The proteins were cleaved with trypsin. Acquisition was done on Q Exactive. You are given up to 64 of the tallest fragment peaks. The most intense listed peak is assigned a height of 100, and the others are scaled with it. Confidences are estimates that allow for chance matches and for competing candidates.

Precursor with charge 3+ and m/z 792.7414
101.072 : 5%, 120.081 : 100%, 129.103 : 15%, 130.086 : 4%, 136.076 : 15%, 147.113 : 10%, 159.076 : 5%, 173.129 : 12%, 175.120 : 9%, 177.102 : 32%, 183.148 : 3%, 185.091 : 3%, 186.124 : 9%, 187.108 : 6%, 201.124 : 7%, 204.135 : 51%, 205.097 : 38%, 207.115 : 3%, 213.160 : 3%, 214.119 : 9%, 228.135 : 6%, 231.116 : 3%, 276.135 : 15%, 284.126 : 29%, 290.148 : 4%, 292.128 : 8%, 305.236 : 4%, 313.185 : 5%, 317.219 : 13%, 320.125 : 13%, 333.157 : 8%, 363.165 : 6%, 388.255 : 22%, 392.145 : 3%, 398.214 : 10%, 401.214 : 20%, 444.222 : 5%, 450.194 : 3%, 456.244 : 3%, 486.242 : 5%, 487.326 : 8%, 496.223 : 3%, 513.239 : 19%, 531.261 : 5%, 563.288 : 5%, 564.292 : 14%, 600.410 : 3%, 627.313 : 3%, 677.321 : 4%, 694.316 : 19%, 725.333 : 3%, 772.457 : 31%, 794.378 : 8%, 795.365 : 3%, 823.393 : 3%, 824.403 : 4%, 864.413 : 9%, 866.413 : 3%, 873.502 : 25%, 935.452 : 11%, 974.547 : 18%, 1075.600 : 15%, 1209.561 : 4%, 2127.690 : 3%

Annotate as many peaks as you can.
147.113 y_1 +K, 204.135 y_2 +G, 317.219 y_3 +I, 388.255 y_4 +A, 487.326 y_5 +V, 600.410 y_6 +I, 772.457 y_8 +GD, 873.502 y_9 +T, 974.547 y_10 +T, 1075.600 y_11 +T, 205.097 b_2 +GF, 276.135 b_3 +A, 363.165 b_4 +S, 450.194 b_5 +S, 677.321 b_7 +VQ, 129.103 y_1-H2O, 130.086 y_1-NH3, 186.124 y_2-H2O, 187.108 y_2-NH3, 531.261 b_6-H2O, 177.102 a_2, 159.076 internal AS, 213.160 internal IV, 228.135 internal VQ, 333.157 internal QGF, 101.072 Imm-Q, 120.081 Imm-F

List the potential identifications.
  GFASSVQGFVSSFTTTGDIVAIGK - secure, 99%